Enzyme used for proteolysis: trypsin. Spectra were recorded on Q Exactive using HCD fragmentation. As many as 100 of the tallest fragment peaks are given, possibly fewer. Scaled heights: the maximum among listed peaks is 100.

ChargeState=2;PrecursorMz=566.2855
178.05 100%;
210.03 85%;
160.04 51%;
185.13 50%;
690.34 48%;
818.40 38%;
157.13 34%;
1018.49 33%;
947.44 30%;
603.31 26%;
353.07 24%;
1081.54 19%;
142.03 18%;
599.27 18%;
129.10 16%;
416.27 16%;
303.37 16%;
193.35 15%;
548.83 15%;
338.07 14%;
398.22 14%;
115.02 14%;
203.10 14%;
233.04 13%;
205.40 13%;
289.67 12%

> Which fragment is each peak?
y5 at 603.31 | y6 +S at 690.34 | y7 +Q at 818.40 | y8 +E at 947.44 | y9 +A at 1018.49 | b2 +IA at 185.13 | a2 at 157.13

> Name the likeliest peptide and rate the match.
IAEQSAELDR - 99%

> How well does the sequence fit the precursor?
With a calculated m/z of 566.2857, the error comes to -0.3 ppm.

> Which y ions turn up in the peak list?
y5, y6, y7, y8 and y9.